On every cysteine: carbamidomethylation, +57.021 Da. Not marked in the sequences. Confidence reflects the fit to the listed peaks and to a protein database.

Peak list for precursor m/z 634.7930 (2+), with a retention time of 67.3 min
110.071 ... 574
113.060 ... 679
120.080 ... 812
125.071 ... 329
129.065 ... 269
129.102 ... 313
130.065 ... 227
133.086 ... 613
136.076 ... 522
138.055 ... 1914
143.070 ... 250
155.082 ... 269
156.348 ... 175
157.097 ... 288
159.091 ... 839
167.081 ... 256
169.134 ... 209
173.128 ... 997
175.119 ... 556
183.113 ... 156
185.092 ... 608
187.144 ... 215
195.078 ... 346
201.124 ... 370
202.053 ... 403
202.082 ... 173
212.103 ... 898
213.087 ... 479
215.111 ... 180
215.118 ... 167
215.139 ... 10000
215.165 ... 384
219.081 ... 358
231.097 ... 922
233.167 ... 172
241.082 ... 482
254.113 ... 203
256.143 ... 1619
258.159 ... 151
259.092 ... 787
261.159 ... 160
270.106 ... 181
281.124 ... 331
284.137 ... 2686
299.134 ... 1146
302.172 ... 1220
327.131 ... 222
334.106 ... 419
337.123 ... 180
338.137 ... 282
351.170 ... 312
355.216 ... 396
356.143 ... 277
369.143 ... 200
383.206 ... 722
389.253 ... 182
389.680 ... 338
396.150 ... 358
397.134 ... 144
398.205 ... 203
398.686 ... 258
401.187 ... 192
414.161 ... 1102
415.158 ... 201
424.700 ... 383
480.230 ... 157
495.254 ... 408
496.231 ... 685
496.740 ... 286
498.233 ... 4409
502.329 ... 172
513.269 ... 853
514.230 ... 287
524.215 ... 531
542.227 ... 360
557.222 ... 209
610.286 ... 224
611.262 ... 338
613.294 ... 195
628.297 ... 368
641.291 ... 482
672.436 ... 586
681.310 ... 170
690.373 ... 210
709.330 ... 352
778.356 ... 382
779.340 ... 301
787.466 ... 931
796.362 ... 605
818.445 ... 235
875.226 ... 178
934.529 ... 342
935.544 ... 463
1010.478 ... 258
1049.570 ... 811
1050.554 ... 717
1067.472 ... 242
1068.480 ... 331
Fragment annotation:
ion	m/z
imm. W	159.091
y2	215.139
a2	231.097
b2-H2O	241.082
b2	259.092
internal PNS-H2O	281.124
internal PNS	299.134
y3	302.172
internal DPN	327.131
b3-H2O	338.137
b3	356.143
internal PWV	383.206
y4-H2O	398.205
internal DPNS	414.161
y5-H2O	495.254
y5-NH3	496.231
internal PWVD	498.233
y5	513.269
a4	514.230
b4-H2O	524.215
b4	542.227
y6-H2O	610.286
y6-NH3	611.262
a5	613.294
y6	628.297
b5	641.291
internal PWVDPN	709.330
y9	1010.478
Suggested sequence: EEPWVDPNSPV (very strong, 99%)
Formula: C57H81N13O20; Monoisotopic mass: 1267.5721 Da; Matched intensity: 48%; Bonds covered: 7 of 10; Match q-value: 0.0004; Neutral mass: 1267.571 Da; Cleavage: one end was not made by the enzyme; Order not shown by the fragments: P7-N8, P10-V11

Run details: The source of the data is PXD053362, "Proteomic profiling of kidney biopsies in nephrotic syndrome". The sample under study is from Homo sapiens. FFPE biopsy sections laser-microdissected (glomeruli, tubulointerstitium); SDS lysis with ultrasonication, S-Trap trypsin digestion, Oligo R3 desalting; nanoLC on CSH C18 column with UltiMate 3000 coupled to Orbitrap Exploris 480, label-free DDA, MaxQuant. The sample: material: laser-microdissected kidney biopsy tissue (FFPE); clinical group: idiopathic nephrotic syndrome. Protein digestion was performed with trypsin. Tandem mass spectra were obtained on Orbitrap Exploris 480 by means of HCD fragmentation.